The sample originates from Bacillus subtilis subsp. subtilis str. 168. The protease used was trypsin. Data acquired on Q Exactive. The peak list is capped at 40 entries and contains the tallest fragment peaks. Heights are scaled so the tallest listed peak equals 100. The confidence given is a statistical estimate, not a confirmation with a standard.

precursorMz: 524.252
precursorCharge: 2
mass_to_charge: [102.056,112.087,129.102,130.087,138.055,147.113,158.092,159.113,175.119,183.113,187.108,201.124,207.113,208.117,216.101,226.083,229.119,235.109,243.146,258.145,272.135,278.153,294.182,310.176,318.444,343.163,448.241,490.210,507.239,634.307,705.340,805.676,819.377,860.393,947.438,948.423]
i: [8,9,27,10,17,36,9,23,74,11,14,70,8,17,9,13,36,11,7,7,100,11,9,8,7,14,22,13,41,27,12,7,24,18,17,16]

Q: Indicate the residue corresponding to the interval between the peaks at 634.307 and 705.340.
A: A gap of 71.033 fits alanine (A), residue mass 71.037.

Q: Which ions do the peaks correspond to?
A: 147.11 is y1, 448.24 is y4, 634.31 is y6, 705.34 is y7, 819.38 is y8, 948.42 is y9, 229.12 is b2, 343.16 is b3, 129.10 is y1-H2O, 130.09 is y1-NH3, 258.15 is y2-H2O, 201.12 is a2, 102.06 is immonium E

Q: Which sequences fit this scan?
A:
#1 VENAADTAEK (prob. 0.99)

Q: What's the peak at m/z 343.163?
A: m/z 343.163 is due to b3, that is, the first 3 residues (VEN), charge 1+.

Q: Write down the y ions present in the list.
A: y1, y4, y6, y7, y8 and y9.

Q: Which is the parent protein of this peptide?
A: Probable ATP-dependent DNA helicase RecS (recS, P50729), residues 207 to 216.

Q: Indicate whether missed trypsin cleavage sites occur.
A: The peptide contains none.